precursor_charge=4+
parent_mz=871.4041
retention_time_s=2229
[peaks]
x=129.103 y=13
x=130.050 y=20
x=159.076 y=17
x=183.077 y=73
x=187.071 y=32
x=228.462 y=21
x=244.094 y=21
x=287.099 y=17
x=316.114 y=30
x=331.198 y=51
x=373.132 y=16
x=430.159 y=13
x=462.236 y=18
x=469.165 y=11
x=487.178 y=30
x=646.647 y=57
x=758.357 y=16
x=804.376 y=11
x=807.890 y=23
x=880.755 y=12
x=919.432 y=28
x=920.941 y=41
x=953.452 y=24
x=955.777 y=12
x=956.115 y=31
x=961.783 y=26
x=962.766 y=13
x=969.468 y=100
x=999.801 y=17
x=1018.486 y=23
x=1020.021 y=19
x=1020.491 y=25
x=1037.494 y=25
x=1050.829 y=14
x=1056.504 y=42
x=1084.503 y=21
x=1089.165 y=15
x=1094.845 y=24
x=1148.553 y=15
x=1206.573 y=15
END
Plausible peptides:
1. (+42.01)-SADGGGIQDTQDKETPPEVPDRGHPHQEMPSK (0.99)
Calculated monoisotopic mass: 3481.5804 Da | Precursor error: +2.0 ppm | Explained intensity: 80% | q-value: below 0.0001 | From protein: Transcriptional repressor RHIT (ZNF205, O95201) | Organism: Homo sapiens | Residues the ladder does not order: Q8-D9, T10-Q11, E14-T15, P17-E18, P20-H24, P25-E28, P30-K32
Explained peaks: 129.103 y1-H2O+, 130.050 b1+, 159.076 internal AD-CO, 183.077 b2-H2O+, 187.071 internal AD, 244.094 internal QD, 287.099 internal DGGG, 316.114 b3+, 331.198 y3+, 373.132 b4+, 430.159 b5+, 462.236 y4+, 469.165 b6-H2O+, 487.178 b6+, 646.647 y17+++, 758.357 y13++, 804.376 y21+++, 807.890 y14++, 880.755 y23+++, 920.941 y16++, 953.452 y8+, 961.783 y25+++, 969.468 y17++, 1018.486 y27+++, 1037.494 y28+++, 1056.504 y29+++, 1084.503 y19++, 1094.845 y30+++, 1148.553 y20++

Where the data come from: Material from Homo sapiens was analysed. Experimental condition: strain: HEK-293T; material: nuclear extract; extract: mNeonGreen-Trap immunoprecipitation. Digest: trypsin. Peptides were fragmented with HCD and the spectra were recorded on Orbitrap Exploris 480.